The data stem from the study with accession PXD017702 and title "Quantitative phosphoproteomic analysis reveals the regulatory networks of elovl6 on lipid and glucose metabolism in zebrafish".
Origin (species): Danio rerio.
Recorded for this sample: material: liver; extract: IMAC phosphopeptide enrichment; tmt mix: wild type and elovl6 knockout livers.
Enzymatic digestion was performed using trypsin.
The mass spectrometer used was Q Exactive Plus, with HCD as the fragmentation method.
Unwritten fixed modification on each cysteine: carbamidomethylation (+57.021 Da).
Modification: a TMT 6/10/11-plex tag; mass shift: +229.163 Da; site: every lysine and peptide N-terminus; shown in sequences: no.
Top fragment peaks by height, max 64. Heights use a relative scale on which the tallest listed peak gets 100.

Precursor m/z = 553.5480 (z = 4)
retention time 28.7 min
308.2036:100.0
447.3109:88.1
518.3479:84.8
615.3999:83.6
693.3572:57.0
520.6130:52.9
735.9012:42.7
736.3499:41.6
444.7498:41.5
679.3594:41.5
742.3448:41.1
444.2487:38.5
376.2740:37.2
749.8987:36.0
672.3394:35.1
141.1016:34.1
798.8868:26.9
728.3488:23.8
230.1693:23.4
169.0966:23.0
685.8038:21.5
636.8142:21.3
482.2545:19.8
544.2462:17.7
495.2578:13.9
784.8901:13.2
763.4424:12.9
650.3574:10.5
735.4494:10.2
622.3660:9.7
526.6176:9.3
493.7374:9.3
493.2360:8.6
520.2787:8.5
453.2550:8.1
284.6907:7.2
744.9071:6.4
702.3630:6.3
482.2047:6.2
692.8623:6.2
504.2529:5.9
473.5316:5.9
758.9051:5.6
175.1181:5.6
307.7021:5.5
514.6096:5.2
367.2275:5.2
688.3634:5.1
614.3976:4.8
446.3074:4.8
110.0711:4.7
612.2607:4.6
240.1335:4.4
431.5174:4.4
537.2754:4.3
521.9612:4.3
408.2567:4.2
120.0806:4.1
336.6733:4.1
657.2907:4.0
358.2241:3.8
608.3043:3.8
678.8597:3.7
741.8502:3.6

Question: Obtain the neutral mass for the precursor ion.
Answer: 2210.163 Da; that is (m/z − 1.00728) times 4.

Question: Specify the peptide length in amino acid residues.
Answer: Residues: 16.

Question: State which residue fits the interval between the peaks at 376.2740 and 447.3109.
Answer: With a residue mass of 71.0371, alanine (A) matches the gap of 71.0369.

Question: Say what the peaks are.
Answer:
376.2740  y(1)
447.3109  y(2)
518.3479  y(3)
615.3999  y(4)
308.2036  y(4) 2+
367.2275  b(1)
482.2545  b(2)
544.2462  b(7) 2+
657.2907  b(9) 2+
685.8038  b(10) 2+
742.3448  b(11) 2+
798.8868  b(12) 2+
736.3499  b(5)-H3PO4
495.2578  b(7)-H3PO4 2+
608.3043  b(9)-H3PO4 2+
636.8142  b(10)-H3PO4 2+
693.3572  b(11)-H3PO4 2+
749.8987  b(12)-H3PO4 2+
141.1016  PA-CO internal
169.0966  PA internal
240.1335  PAA internal
537.2754  PRPEG internal
650.3574  PRPEGL internal
110.0711  immonium H
230.1693  cleaved tag

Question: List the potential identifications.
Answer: HDGQS[Phospho]PRPEGLLPAAK (confident, 99%)

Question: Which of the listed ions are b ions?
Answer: b1, b2, b7, b9, b10, b11 and b12.

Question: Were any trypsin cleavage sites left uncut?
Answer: None.

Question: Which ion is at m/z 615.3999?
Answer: The peak at m/z 615.3999 is y(4): the last 4 residues (PAAK), charge 1+.